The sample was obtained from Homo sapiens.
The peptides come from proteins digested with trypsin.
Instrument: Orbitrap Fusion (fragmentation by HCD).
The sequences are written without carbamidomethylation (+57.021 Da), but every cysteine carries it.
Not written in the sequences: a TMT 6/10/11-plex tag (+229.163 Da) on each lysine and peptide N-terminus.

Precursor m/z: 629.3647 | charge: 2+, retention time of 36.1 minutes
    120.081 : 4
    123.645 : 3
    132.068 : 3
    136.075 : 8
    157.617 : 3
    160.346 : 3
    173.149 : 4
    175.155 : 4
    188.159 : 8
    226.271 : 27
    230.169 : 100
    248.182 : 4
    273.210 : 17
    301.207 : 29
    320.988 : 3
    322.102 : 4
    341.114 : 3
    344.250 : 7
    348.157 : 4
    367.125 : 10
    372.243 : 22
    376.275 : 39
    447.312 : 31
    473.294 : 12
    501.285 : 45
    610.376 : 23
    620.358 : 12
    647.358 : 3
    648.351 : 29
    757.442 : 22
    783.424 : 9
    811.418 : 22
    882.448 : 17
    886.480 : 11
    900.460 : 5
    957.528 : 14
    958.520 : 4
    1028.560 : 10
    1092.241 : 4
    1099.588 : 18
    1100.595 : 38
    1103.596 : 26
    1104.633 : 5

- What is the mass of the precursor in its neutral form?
  The value is 1256.715 Da, the product of (m/z − 1.00728) and 2.

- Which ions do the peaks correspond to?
  376.275	y1 +K
447.312	y2 +A
610.376	y3 +Y
757.442	y4 +F
886.480	y5 +E
957.528	y6 +A
301.207	b1 +A
372.243	b2 +A
501.285	b3 +E
648.351	b4 +F
811.418	b5 +Y
882.448	b6 +A
273.210	a1
344.250	a2
473.294	a3
783.424	a5
620.358	p-18^2
348.157	int(AEF)
120.081	imm F
136.075	imm Y
230.169	tag ion

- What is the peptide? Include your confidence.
  AAEFYAK
Match confidence: high, 99%
Runners-up: none close

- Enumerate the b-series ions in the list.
  b1, b2, b3, b4, b5 and b6.